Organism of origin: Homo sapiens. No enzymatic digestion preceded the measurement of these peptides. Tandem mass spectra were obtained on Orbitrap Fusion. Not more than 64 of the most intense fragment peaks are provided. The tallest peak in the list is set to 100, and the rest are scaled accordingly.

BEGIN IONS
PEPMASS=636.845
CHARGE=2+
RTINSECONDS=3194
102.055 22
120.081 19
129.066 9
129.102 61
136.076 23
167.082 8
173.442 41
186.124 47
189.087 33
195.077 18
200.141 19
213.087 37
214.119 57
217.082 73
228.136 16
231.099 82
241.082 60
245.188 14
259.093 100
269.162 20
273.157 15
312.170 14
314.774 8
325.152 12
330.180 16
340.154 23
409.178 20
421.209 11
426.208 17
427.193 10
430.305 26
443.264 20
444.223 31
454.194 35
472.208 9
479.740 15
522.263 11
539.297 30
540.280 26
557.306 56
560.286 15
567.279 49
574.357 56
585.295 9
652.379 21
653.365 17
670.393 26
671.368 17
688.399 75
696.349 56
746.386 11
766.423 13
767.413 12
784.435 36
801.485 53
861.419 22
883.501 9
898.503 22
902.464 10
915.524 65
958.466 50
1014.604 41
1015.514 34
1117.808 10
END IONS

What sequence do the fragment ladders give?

Neutral precursor mass: 1271.675 Da, from m/z 636.845 at charge 2+.

Beginning at water plus a proton (19.018), read the y ions from the C-terminus:
y2 245.188: +226.170 = perhaps L/I + L/I
y4 430.305: +185.117 = possibly G + K
y6 574.357: +144.052 = possibly G + S
y7 688.399: +114.042 = N
y8 801.485: +113.086 = L/I
y9 915.524: +114.039 = N
y10 1014.604: +99.080 = V
End of the y ladder to MH+: 258.08 = perhaps E + E

Here is the b series, read from the N-terminus and starting from a proton (1.007):
b2 259.093: +258.086 = perhaps E + E
b4 472.208: +213.115 = possibly G + R, or N + V
b5 585.295: +113.087 = L/I

These singly charged ions give only part of the sequence: [258.086 Da]VNLN[144.052 Da][185.117 Da][226.170 Da]. Read L as L or I.

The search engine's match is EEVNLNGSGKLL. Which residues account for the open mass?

EE accounts for the 258.086 gap (calc. 258.085).
GS accounts for the 144.052 gap (calc. 144.053).
GK accounts for the 185.117 gap (calc. 185.116).
LL accounts for the 226.170 gap (calc. 226.168).
The peptide's calculated mass is 1271.672 Da.

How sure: 0.99
Explained peaks: a1 = 102.055, internal GK = 186.124, internal NL-CO = 200.141, internal VN = 214.119, internal NL = 228.136, a2 = 231.099, b2-H2O = 241.082, y2 = 245.188, b2 = 259.093, internal SGK = 273.157, internal GSGK = 330.180, b3-H2O = 340.154, y4 = 430.305, b4-H2O = 454.194, b4 = 472.208, b5-H2O = 567.279, y6 = 574.357, b5 = 585.295, y7-H2O = 670.393, y7-NH3 = 671.368, y7 = 688.399, y8 = 801.485, y9-NH3 = 898.503, y9 = 915.524, y10 = 1014.604
Another precursor seems to contribute: SEVPDSVYQHL, 2+, precursor 637.31. Ions: b2 = 217.082, y2 = 269.162, y4 = 560.286, y6 = 746.386, y7 = 861.419, y8 = 958.466